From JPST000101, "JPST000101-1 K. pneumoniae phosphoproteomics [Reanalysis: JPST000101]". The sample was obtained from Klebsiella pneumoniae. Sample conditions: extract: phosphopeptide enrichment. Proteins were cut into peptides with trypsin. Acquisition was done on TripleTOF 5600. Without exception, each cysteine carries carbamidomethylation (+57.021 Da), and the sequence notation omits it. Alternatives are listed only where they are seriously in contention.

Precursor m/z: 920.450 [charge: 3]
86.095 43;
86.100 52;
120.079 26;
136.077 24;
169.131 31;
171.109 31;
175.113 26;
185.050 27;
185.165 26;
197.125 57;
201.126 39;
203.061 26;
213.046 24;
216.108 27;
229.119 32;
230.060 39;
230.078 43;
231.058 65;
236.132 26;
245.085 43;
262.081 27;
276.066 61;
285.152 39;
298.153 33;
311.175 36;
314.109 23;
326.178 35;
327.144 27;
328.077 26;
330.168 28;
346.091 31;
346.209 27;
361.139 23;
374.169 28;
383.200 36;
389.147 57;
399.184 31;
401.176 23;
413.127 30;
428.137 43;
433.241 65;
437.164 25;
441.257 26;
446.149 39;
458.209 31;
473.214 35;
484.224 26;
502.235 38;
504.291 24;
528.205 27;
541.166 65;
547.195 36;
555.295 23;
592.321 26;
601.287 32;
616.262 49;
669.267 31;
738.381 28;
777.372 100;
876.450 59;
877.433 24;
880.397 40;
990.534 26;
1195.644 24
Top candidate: NDTDVAVVQGLEEGDEVIVGESASGAAK
Probability correct: 0.90
Could also be: none
Modifications: none
Monoisotopic mass: 2758.3145 Da
Explained intensity: 22%
Backbone bonds with an ion: 7 of 27
Source protein: Accessory protein to ABC-type macrolide transport protein MacB (macA, A6T6X6)
Order not shown by the fragments: N1-D2, T3-D4, V5-A6, V7-I18, G20-A23, G25-K28
Peak labels: 86.095 = imm(L/I), 201.126 = y2-NH3, 230.078 = b2, 346.209 = y4, 428.137 = b4-H2O, 433.241 = y5, 446.149 = b4, 616.262 = b6, 777.372 = y9, 876.450 = y10